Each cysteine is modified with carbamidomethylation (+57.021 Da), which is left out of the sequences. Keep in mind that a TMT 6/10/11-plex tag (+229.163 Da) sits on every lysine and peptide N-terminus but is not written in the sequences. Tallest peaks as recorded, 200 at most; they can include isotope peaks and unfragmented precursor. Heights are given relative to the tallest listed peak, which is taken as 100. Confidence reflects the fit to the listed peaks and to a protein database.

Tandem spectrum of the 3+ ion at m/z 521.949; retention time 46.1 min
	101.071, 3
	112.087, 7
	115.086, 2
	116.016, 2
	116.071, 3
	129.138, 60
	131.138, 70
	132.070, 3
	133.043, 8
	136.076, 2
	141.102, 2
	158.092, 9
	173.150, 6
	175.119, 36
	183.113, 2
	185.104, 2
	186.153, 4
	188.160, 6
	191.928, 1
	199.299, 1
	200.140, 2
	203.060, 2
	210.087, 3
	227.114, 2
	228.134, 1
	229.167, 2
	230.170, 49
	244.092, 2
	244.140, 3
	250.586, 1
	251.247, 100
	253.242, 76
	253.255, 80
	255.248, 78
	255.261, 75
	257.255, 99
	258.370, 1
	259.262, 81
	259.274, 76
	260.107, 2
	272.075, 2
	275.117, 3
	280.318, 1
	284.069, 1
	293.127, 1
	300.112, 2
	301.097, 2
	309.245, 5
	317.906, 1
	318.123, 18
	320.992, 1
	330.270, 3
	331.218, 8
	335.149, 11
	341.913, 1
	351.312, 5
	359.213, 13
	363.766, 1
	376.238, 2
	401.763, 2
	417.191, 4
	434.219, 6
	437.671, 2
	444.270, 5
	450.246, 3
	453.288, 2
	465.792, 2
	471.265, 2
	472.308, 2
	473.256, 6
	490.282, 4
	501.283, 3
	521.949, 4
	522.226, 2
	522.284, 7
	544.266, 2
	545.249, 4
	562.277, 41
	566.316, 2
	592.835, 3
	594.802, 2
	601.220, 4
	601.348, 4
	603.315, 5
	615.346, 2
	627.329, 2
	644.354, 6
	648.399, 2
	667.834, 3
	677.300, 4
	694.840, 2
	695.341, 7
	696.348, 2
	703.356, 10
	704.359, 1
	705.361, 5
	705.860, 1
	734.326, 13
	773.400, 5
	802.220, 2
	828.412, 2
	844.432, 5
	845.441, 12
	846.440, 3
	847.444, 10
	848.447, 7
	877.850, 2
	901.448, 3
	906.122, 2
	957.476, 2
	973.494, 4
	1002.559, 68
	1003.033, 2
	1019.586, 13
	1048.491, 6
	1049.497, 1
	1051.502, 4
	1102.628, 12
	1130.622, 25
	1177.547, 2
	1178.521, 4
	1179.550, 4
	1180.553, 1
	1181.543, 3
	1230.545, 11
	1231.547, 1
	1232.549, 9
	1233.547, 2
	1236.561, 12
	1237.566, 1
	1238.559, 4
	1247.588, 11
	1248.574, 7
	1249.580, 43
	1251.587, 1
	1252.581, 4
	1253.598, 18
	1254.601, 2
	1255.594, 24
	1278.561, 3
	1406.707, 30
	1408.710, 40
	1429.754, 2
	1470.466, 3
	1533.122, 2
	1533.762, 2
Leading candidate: ENKGDQVCR
Confidence in the match: secure
Cleavages seen: 8 of 8
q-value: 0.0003
Precursor neutral mass: 1562.825 Da
Order not shown by the fragments: none
Interpreted peaks: 101.07 [imm. Q] | 112.09 [imm. R-NH3] | 129.14 [reporter ion] | 131.14 [reporter ion] | 133.04 [imm. C(cam)] | 158.09 [y1-NH3] | 175.12 [y1] | 230.17 [tag ion] | 318.12 [y2-NH3] | 331.22 [a1] | 335.15 [y2] | 359.21 [b1] | 417.19 [y3-NH3] | 434.22 [y3] | 444.27 [b4++] | 473.26 [b2] | 521.95 [prec+++] | 544.27 [y4-H2O] | 545.25 [y4-NH3] | 562.28 [y4] | 594.80 [y8-NH3++] | 603.32 [y8++] | 615.35 [b7++] | 677.30 [y5] | 734.33 [y6] | 1002.56 [b5] | 1102.63 [a6] | 1130.62 [b6]

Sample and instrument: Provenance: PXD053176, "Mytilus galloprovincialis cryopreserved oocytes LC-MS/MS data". The sample was sourced from Mytilus galloprovincialis. Conditions of this sample: material: oocytes; multiplexed conditions: seawater control, DMSO 1.5 M, ethylene glycol 1.5 M, each cryoprotectant with flash freezing or monitored slow freezing; fraction: 3. The proteins had been digested by trypsin. Tandem mass spectra were obtained on LTQ Orbitrap Elite.